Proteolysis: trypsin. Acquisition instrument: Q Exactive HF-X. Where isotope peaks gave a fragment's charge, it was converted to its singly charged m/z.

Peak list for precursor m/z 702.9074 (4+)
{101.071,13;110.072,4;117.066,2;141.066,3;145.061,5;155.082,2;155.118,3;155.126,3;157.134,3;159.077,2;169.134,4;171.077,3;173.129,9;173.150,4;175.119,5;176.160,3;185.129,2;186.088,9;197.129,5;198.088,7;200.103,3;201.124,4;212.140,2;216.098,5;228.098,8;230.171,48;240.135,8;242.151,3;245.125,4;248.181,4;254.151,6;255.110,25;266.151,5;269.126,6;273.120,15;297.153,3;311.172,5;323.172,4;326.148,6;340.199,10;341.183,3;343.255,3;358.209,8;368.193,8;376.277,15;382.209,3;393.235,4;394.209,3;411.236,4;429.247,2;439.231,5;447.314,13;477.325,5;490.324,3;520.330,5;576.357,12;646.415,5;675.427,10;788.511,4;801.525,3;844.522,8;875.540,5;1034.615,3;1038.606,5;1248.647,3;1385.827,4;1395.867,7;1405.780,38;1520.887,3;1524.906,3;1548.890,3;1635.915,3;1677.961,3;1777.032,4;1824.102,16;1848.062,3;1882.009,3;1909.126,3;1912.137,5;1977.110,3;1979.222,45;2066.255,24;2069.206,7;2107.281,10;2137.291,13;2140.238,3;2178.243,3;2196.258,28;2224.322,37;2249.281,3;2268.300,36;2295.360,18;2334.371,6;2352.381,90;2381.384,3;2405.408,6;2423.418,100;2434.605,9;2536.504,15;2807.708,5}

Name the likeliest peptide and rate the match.
  GAGSIAGASASPK(tmt)EK(tmt)YSLVEAK(tmt): 99%

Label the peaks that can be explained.
y(1) = 376.277 | y(2) = 447.314 | y(3) = 576.357 | y(4) = 675.427 | y(5) = 788.511 | y(6) = 875.540 | y(7) = 1038.606 | y(8) = 1395.867 | y(9) = 1524.906 | y(11) = 1979.222 | y(12) = 2066.255 | y(13) = 2137.291 | y(14) = 2224.322 | y(15) = 2295.360 | y(16) = 2352.381 | y(17) = 2423.418 | y(18) = 2536.504 | b(3) = 186.088 | b(4) = 273.120 | y(16)-H2O = 2334.371 | y(17)-H2O = 2405.408 | b(4)-H2O = 255.110 | b(5)-H2O = 368.193 | b(6)-H2O = 439.231 | a(2) = 101.071 | a(4) = 245.125 | internal GS-CO = 117.066 | internal AS-H2O = 141.066 | internal GS = 145.061 | internal IA-CO = 157.134 | internal AS = 159.077 | internal SI-CO = 173.129 | internal IA = 185.129 | internal AGS-H2O = 198.088 | internal AGA = 200.103 | internal SI = 201.124 | internal AGS = 216.098 | internal IAG = 242.151 | whole tag = 230.171